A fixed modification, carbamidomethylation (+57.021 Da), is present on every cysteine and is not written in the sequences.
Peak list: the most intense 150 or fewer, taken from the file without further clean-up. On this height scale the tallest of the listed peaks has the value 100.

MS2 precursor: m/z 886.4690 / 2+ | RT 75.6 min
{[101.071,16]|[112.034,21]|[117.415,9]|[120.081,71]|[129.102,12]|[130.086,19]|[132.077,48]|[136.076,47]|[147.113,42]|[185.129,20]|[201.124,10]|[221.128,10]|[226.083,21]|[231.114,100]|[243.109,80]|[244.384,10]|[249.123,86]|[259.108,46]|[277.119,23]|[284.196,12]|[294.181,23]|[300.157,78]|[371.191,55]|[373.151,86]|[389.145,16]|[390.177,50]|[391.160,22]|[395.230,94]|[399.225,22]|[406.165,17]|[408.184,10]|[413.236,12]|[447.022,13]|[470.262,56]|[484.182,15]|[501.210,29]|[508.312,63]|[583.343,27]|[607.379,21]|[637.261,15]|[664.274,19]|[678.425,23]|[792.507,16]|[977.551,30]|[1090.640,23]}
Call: EFNQYLADLAVITFK (confidence 99%)
PTMs: none
Molecular formula: C84H126N18O24
Share of listed intensity explained: 73%
From protein: Neutrophil-activating protein A (TPE_0924, S5ZTE7)
Fragment matches: 101.071 = imm. Q | 120.081 = imm. F | 129.102 = y1-H2O | 130.086 = y1-NH3 | 136.076 = imm. Y | 147.113 = y1 | 185.129 = internal LA | 243.109 = internal NQ | 249.123 = a2 | 259.108 = b2-H2O | 277.119 = b2 | 284.196 = internal LAV | 294.181 = y2 | 300.157 = internal LAD | 371.191 = internal ADLA | 373.151 = b3-H2O | 390.177 = internal FNQ | 391.160 = b3 | 395.230 = y3 | 399.225 = internal DLAV | 413.236 = internal LADL | 501.210 = b4-H2O | 508.312 = y4 | 607.379 = y5 | 664.274 = b5-H2O | 678.425 = y6 | 977.551 = y9 | 1090.640 = y10

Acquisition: Enzymatic digestion was performed using trypsin. The data come from Q Exactive.